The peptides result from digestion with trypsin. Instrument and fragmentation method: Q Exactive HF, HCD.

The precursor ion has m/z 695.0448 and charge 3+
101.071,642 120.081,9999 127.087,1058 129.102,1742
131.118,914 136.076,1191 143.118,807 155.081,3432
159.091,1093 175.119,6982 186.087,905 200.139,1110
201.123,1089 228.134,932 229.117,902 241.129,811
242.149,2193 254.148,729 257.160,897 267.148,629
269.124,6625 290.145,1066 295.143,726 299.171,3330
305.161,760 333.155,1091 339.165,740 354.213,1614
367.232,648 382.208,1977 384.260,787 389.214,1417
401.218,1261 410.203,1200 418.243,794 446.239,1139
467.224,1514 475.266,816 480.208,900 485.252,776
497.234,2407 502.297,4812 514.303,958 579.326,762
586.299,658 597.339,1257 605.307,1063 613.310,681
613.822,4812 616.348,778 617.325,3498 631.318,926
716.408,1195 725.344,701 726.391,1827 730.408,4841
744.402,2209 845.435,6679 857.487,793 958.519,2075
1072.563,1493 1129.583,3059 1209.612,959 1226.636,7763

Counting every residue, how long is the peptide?
20 residues in total.

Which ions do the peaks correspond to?
ion	m/z
Imm-Q	101.071
Imm-F	120.081
int(PG-CO)	127.087
int(PG)	155.081
y1	175.119
int(QG)	186.087
int(NL-CO)	200.139
int(LD-CO)	201.123
int(NL)	228.134
int(LD)	229.117
b2	242.149
int(PGN)	269.124
y2	290.145
b3	299.171
int(GAGF)	333.155
int(IPGN)	382.208
y3	389.214
int(PGNLD)	497.234
y4	502.297
b7-H2O	579.326
b7	597.339
y11-NH3++	605.307
y11++	613.822
y5	617.325
a8	716.408
b8-H2O	726.391
y6	730.408
b8	744.402
y7	845.435
b9	857.487
y8	958.519
y9	1072.563
y10	1129.583
y11-NH3	1209.612
y11	1226.636

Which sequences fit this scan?
1. IQGIGAGFIPGNLDLDLVDR | high, 99%

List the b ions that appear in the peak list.
b2, b3, b7, b8 and b9.

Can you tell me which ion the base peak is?
At m/z 120.081: Imm-F, corresponding to the immonium ion of phenylalanine.

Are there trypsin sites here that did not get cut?
The peptide contains none.

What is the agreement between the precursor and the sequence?
The calculated m/z equals 695.0443; accordingly, the error equals +0.8 ppm.